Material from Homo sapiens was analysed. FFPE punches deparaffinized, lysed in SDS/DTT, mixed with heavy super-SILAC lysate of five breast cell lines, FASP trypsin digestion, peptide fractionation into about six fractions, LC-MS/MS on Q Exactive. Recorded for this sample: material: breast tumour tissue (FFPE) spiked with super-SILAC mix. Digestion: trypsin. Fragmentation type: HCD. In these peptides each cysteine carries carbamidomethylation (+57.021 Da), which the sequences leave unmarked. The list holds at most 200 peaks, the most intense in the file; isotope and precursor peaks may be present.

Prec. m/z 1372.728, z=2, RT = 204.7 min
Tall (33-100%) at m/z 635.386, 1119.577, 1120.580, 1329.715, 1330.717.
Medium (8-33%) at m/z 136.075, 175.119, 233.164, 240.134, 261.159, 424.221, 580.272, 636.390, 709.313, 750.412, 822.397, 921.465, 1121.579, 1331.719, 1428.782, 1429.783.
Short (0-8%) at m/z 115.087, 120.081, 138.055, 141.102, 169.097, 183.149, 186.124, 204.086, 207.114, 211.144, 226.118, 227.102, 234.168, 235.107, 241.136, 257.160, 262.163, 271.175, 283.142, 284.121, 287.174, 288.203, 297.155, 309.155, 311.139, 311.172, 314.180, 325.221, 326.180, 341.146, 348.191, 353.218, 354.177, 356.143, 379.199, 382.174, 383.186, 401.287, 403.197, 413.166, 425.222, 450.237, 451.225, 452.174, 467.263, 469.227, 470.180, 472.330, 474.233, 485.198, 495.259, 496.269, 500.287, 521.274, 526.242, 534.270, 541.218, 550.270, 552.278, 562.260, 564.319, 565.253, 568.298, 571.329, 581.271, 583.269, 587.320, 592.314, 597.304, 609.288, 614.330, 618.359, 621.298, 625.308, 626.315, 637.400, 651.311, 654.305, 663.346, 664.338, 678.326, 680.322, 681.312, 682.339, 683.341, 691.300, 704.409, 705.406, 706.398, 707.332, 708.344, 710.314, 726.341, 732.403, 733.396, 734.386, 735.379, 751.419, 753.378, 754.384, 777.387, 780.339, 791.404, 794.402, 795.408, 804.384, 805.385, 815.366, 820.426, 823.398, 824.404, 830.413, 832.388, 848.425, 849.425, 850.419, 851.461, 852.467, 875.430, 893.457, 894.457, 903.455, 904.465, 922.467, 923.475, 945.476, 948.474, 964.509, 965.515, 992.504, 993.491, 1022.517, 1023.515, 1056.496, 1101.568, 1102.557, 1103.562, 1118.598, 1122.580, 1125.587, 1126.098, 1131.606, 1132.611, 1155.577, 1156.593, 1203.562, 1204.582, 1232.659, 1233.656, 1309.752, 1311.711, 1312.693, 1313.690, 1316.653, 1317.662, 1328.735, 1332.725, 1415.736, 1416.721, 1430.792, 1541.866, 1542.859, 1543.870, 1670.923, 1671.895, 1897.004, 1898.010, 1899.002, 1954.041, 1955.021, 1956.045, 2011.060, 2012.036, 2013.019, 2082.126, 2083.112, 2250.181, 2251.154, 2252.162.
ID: LFYAPAAGGPEELVPIPGNTN[Deamidated]YAILR - confident
Share of listed intensity explained: 70% | Backbone bonds with an ion: 22 of 25 | Protein: Collagen alpha-1(XII) chain (COL12A1, Q99715) | Organism: Homo sapiens
Peak labels:
- F immonium, 120.08
- Y immonium, 136.08
- int(AP-28), 141.10
- int(AP), 169.10
- y1, 175.12
- int(PI-28), 183.15
- int(YA-28), 207.11
- int(PI), 211.14
- int(PE), 227.10
- a2, 233.16
- a2 13C, 234.17
- int(YA), 235.11
- int(APA), 240.13
- int(APA) 13C, 241.14
- b2, 261.16
- b2 13C, 262.16
- y2-17, 271.18
- int(AGGP), 283.14
- y2, 288.20
- int(PAAG), 297.16
- int(FY), 311.14
- int(APAA), 311.17
- int(GGPE), 341.15
- int(YAI), 348.19
- int(PAAGG), 354.18
- int(PEE), 356.14
- int(FYA), 382.17
- y3, 401.29
- int(YAPA), 403.20
- int(GPEE), 413.17
- b3, 424.22
- b3 13C, 425.22
- a4, 467.26
- int(PEEL), 469.23
- int(PGNTN[Deamidated]), 485.20
- b4, 495.26
- a5, 564.32
- int(PEELV), 568.30
- b5, 592.31
- y5-17, 618.36
- y5, 635.39
- y5 13C, 636.39
- b6, 663.35
- b7, 734.39
- y6, 750.41
- y6 13C, 751.42
- b8, 791.40
- b9-18, 830.41
- b9, 848.43
- b9 13C, 849.43
- y7, 851.46
- y7 13C, 852.47
- b10, 945.48
- y8-17, 948.47
- y9, 1022.52
- y9 13C, 1023.52
- y10-18, 1101.57
- y10-17, 1102.56
- y10-17 13C, 1103.56
- y10, 1119.58
- y10 13C, 1120.58
- y10 13C2, 1121.58
- y10 13C3, 1122.58
- y22(2+), 1125.59
- y22(2+) 13C, 1126.10
- b12, 1203.56
- y11, 1232.66
- y11 13C, 1233.66
- y12-18, 1311.71
- y12-17, 1312.69
- y12-17 13C, 1313.69
- b13, 1316.65
- b13 13C, 1317.66
- y12, 1329.72
- y12 13C, 1330.72
- y12 13C2, 1331.72
- y12 13C3, 1332.73
- y13, 1428.78
- y13 13C, 1429.78
- y13 13C2, 1430.79
- y14, 1541.87
- y14 13C, 1542.86
- y14 13C2, 1543.87
- y15, 1670.92
- y17, 1897.00
- y17 13C, 1898.01
- y17 13C2, 1899.00
- y18, 1954.04
- y19, 2011.06
- y22, 2250.18